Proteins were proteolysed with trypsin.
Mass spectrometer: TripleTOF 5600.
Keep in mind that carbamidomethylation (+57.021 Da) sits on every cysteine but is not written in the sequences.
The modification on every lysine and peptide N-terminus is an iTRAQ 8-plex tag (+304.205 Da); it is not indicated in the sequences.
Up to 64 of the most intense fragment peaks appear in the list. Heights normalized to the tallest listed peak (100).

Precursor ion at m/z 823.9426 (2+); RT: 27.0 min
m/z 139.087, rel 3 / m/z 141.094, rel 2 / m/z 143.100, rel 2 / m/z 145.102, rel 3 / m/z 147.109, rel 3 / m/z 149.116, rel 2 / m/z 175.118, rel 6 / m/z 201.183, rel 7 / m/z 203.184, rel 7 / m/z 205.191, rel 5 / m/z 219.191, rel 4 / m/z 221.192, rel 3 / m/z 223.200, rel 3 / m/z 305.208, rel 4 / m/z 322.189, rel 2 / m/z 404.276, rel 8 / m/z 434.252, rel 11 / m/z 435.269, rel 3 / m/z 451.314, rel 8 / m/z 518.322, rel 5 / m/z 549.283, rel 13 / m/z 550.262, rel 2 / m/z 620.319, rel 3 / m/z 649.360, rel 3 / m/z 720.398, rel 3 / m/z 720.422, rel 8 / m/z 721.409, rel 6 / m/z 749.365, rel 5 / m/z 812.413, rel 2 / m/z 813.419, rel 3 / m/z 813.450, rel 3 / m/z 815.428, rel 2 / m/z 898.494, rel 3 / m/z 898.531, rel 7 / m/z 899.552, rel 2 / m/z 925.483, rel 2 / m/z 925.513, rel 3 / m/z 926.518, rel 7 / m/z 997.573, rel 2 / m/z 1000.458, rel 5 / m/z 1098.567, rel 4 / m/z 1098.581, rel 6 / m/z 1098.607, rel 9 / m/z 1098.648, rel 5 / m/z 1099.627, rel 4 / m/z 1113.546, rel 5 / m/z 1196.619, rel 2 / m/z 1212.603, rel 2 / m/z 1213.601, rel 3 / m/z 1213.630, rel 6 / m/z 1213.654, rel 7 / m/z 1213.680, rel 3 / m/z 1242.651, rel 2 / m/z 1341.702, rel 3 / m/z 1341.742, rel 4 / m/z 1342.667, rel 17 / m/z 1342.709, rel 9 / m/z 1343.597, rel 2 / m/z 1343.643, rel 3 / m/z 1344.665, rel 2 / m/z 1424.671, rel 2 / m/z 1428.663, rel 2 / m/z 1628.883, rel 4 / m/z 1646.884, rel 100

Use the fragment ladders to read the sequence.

Precursor at m/z 823.9426 and 2+, hence neutral mass 1645.871 Da.

y series, C-terminal end first, starting from the mass of water plus a proton (19.018):
y1 175.118: +156.100 = R
y2 322.189: +147.071 = F
y3 435.269: +113.080 = L/I
y 898.531: +463.262 = a gap (residues unknown)
y 1098.607: +200.076 = a gap consistent with A + E
y 1213.630: +115.023 = D
From the last y ion to the whole peptide (MH+): 433.25 = E with the terminal +304.21

b series read N-terminus first; origin at a proton (1.007):
b1 434.252: +433.245 = E with the terminal +304.21
b2 549.283: +115.031 = D
b3 620.319: +71.036 = A
b4 749.365: +129.046 = E
b6 1000.458: +251.093 = a gap consistent with H + N
b7 1113.546: +113.088 = L/I
b8 1212.603: +99.057 = V
From the final b ion to the full peptide (MH+, water subtracted): 416.26 = a gap (residues unknown)

The steps fix EDAE(251.093 Da)LVLFR, where a mass stands for residues that they leave open. L stands for leucine or isoleucine, which have the same mass.

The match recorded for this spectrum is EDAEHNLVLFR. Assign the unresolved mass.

251.093 = HN (calculated 251.102)
Peptide mass: 1645.873 Da (calculated).

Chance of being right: 0.99
Assigned peaks:
  175.118 y1
  322.189 y2
  434.252 b1
  435.269 y3
  549.283 b2
  620.319 b3
  749.365 b4
  815.428 precursor-NH3²⁺
  898.531 y7
  1000.458 b6
  1098.607 y9
  1113.546 b7
  1196.619 y10-NH3
  1212.603 b8
  1213.601 b8 isotope
  1213.630 y10
  1646.884 precursor